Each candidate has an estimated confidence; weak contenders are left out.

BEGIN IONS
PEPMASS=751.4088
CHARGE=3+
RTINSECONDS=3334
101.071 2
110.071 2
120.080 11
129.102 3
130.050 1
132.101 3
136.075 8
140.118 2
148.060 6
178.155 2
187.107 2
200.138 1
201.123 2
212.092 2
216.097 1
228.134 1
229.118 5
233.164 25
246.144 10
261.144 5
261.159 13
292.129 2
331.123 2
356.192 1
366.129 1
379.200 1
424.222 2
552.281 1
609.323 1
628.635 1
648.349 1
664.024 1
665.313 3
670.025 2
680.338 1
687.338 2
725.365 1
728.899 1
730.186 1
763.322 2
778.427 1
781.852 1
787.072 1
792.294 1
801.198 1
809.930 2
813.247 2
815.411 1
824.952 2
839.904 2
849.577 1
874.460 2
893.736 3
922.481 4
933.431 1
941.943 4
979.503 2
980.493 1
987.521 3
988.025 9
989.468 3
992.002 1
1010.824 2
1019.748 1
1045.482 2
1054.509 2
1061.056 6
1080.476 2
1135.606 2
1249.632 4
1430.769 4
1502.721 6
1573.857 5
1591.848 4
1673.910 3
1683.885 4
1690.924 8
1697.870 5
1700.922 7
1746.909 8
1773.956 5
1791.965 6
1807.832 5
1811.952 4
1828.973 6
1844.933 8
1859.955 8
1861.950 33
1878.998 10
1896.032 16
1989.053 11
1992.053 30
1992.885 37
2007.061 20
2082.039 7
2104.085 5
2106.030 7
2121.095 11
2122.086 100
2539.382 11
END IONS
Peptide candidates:
* FLYQQQGRLDKLTVTSQNL 99%
PTMs: none; Precursor error: +3.8 ppm; Share of listed intensity explained: 41%; Cleavages seen: 11 of 18; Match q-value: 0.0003; Precursor neutral mass: 2251.205 Da
Fragment annotation:
immonium Q: 101.07
immonium F: 120.08
y1: 132.10
immonium Y: 136.08
int(TV): 201.12
int(SQ): 216.10
y2-H2O: 228.13
y2-NH3: 229.12
a2: 233.16
y2: 246.14
b2: 261.16
int(YQ): 292.13
y3-H2O: 356.19
b3: 424.22
b4: 552.28
b5: 680.34
y14-NH3++: 778.43
y17-H2O++: 987.52
b18++: 1061.06
b10: 1249.63
b13-H2O: 1573.86
b13: 1591.85
b14-NH3: 1673.91
y15-NH3: 1683.89
b14: 1690.92
y15: 1700.92
b15-H2O: 1773.96
b15: 1791.97
y16-NH3: 1811.95
y16: 1828.97
b16: 1879.00
b17-H2O: 1989.05
y17: 1992.05
b17: 2007.06
b18-NH3: 2104.09
b18: 2121.10

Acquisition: The sample originates from Bos taurus. Cell lysis, BoLA-I depletion then BoLA-DR immunoaffinity capture (ILA-21), acid elution, RP-HPLC fractionation with odd/even pooling; nanoLC-MS/MS on PepMap C18, HCD top20 on Orbitrap Fusion Lumos or Q Exactive HF-X. The workflow contained no protease digestion step.